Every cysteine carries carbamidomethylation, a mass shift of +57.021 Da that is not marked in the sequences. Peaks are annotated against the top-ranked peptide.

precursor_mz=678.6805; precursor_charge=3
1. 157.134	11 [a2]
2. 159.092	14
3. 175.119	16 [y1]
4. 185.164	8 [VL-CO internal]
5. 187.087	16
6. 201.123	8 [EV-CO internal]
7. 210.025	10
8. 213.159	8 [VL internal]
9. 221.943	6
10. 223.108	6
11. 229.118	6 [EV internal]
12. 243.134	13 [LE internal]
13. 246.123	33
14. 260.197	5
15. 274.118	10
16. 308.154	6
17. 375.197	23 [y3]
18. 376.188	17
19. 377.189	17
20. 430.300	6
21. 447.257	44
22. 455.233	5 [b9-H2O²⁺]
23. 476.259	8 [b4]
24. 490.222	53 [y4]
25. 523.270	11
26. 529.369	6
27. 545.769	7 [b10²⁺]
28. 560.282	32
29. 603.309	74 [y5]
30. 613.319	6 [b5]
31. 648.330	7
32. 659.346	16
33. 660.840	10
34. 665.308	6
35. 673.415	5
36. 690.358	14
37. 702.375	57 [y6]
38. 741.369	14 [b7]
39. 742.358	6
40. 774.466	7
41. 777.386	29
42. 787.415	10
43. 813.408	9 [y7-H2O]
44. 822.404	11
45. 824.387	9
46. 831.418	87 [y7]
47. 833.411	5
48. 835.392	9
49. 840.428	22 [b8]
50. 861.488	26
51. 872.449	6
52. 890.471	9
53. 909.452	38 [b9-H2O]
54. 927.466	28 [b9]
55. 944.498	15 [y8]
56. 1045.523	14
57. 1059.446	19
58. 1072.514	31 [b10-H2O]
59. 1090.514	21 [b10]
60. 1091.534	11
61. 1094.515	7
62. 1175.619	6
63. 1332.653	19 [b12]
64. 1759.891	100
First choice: ALYQHGAVSYLEVLDAER (moderate); or ALYQHGAVSYIEVLDAER (very weak)
Observed mass: 2033.020 Da

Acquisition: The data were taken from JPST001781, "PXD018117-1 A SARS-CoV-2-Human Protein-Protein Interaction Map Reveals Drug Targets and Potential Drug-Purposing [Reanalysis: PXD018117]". Affinity-purification mass spectrometry was used to map physical interactions between 26 SARS-CoV-2 proteins, used as baits, and human host proteins in cultured human cells, to find druggable host factors. Enzymatic digestion was performed using trypsin. Analysis was carried out on Q Exactive Plus.